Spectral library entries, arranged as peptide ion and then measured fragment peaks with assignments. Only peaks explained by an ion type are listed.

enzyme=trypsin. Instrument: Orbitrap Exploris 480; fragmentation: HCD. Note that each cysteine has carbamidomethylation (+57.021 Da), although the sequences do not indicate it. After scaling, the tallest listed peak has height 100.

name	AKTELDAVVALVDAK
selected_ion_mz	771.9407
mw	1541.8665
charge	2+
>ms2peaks
129.102(100) y1-H2O
130.086(11) y1-NH3
147.112(21) y1
200.139(43) b2
218.150(17) y2
333.173(12) y3
616.369(14) y6
715.436(17) y7
814.500(13) y8
885.550(15) y9
1000.564(29) y10
1113.648(20) y11
1242.699(16) y12
1343.739(39) y13
Probability correct: 0.99

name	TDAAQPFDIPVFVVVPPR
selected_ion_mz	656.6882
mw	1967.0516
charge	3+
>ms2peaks
120.081(100) imm F
158.092(12) y1-NH3
169.133(15) internal PV-CO
175.118(25) y1
197.128(26) internal PV
201.123(28) internal DI-CO
217.082(12) b2
229.118(14) internal DI
288.119(15) b3
360.155(25) internal PFD
369.223(52) y3
468.290(48) y4
487.211(22) b5
567.360(69) y5
666.432(26) y6
813.496(51) y7
846.361(18) b8
959.456(23) b9
1009.626(28) y9
Probability correct: 0.99

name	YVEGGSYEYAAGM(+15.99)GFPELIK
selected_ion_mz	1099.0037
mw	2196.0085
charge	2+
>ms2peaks
136.076(40) imm Y
147.112(19) y1
235.144(65) a2
260.197(15) y2
263.139(45) b2
340.187(11) internal PEL
392.184(12) b3
599.376(100) y5
803.469(26) y7
867.359(9) b8-H2O
885.357(16) b8
943.519(17) y9-CH4SO
950.499(10) y8
1007.524(53) y9
1014.558(21) y10-CH4SO
1078.558(51) y10
1085.601(18) y11-CH4SO
1149.596(57) y11
1248.667(15) y12-CH4SO
1312.657(46) y12
1377.706(12) y13-CH4SO
1441.698(27) y13
1805.839(12) y17
Probability correct: 0.90

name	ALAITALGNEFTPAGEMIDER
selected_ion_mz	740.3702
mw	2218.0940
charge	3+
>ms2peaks
102.055(4) imm E
120.081(37) imm F
141.102(10) internal PA-CO
157.133(26) a2
169.097(12) internal PA
175.119(7) y1
185.128(30) b2
256.165(36) b3
268.165(4) internal AIT-H2O
286.177(5) internal AIT
301.114(5) internal GNE
304.161(28) y2
341.255(7) a4
355.160(5) internal PAGE
357.213(7) internal AITA
369.249(7) b4
419.188(6) y3
470.296(8) b5
509.236(29) y9++
523.324(7) b6-H2O
541.335(14) b6
559.762(4) y10++
654.422(6) b7
663.313(12) y5
792.356(6) y6
849.376(34) y7
920.411(20) y8
954.524(15) b10
1017.466(100) y9
1118.514(16) y10
1265.574(7) y11
Probability correct: 0.99

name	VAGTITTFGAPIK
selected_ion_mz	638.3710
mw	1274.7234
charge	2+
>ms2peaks
120.081(100) imm F
129.102(16) y1-H2O
143.118(21) a2
147.113(19) y1
171.113(18) b2
210.123(18) b3-H2O
357.250(11) y3
733.423(10) y7
834.474(27) y8
947.558(14) y9
1105.622(20) y11
Probability correct: 0.99